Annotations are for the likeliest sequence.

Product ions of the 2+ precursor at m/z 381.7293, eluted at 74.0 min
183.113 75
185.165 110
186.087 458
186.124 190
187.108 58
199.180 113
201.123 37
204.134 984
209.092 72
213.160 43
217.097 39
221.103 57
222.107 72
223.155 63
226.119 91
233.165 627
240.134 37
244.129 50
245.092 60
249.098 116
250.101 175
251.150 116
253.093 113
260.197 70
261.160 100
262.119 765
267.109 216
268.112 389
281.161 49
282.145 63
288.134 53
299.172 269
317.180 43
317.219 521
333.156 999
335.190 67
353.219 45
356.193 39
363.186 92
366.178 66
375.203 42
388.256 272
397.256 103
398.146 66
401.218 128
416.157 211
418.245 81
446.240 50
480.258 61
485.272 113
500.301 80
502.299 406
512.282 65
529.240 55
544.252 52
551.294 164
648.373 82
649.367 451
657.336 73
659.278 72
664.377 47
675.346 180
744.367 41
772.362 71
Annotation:
* 204.134 = y2
* 317.219 = y3
* 388.256 = y4
* 502.299 = y5
* 649.367 = y6
* 261.160 = b2
* 375.203 = b3
* 446.240 = b4
* 186.124 = y2-H2O
* 187.108 = y2-NH3
* 485.272 = y5-NH3
* 233.165 = a2
* 418.245 = a4
* 299.172 = NAI internal
* 333.156 = FNA internal
* 356.193 = NAIG internal
First choice: IFNAIGK
Match confidence: almost certain, 99%
Modifications: none
Monoisotopic mass: 761.4436 Da
Precursor mass error: +0.6 ppm
Matched intensity: 49%
Cleavages seen: 5 of 6
From protein: Pyrroline-5-carboxylate reductase (proC, Q8KG91)
Protein's organism: Chlorobaculum tepidum
Measured neutral mass: 761.444 Da

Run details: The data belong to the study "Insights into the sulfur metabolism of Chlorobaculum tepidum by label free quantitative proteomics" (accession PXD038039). The sample is from Chlorobaculum tepidum TLS. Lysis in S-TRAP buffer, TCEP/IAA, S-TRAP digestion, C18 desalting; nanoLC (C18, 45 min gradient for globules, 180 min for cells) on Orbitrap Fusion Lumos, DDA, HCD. The protease here was trypsin. Peptide fragmentation: HCD.